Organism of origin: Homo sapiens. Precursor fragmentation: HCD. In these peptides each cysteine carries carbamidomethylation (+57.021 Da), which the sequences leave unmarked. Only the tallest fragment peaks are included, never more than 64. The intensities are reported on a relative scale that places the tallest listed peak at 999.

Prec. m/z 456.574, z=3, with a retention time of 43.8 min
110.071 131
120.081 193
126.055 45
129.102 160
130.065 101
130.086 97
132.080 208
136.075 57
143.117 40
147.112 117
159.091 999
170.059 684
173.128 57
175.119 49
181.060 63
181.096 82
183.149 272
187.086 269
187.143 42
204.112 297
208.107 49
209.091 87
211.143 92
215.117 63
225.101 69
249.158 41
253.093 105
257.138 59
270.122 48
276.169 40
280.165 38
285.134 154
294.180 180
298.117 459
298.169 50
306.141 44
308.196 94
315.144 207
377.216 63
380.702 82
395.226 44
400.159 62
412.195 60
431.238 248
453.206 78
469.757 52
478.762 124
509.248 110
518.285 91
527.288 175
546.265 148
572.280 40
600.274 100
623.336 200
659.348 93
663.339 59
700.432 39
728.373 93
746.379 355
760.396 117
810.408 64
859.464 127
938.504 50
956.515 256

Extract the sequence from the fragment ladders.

The precursor is at m/z 456.574, its charge is 3+, and its neutral mass is 1366.700 Da.

Reading the y ions from the C-terminus, with water plus a proton (19.018) as the start:
y1 147.112: +128.094 = K
y2 294.180: +147.068 = F
y3 431.238: +137.058 = H
y4 546.265: +115.027 = D
y5 659.348: +113.083 = L/I
y6 746.379: +87.031 = S
y7 859.464: +113.085 = L/I
y8 956.515: +97.051 = P
Gap between the last y ion and the whole peptide (MH+): 411.19 = a gap, left open

b fragments, read from the N-terminus, starting with one proton (1.007):
b2 315.144: +314.137 = possibly Q + W (order not shown)
b3 412.195: +97.051 = P
b4 509.248: +97.053 = P

What the steps support is [gap 314.137]PPLSLDHFK; they leave the rest open. L is written for L/I.

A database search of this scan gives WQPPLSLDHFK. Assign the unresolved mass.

The gap of 314.137 is WQ, calculated 314.138.
The peptide's calculated mass is 1366.703 Da.

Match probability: 99%
Peaks accounted for: imm. H = 110.071 | imm. F = 120.081 | y(1)-H2O = 129.102 | y(1)-NH3 = 130.086 | y(1) = 147.112 | imm. W = 159.091 | internal-PL-CO = 183.149 | internal-PL = 211.143 | internal-DH = 253.093 | internal-HF-CO = 257.138 | y(2)-H2O = 276.169 | internal-HF = 285.134 | y(2) = 294.180 | b(2)-NH3 = 298.117 | internal-PPL = 308.196 | b(2) = 315.144 | internal-PPLS = 395.226 | internal-DHF = 400.159 | b(3) = 412.195 | y(3) = 431.238 | internal-SLDH = 453.206 | y(8)-H2O++ = 469.757 | y(8)++ = 478.762 | b(4) = 509.248 | y(9)-H2O++ = 518.285 | y(9)++ = 527.288 | y(4) = 546.265 | internal-PPLSLD = 623.336 | y(5) = 659.348 | internal-PLSLDH = 663.339 | y(6)-H2O = 728.373 | y(6) = 746.379 | y(7) = 859.464 | y(8)-H2O = 938.504 | y(8) = 956.515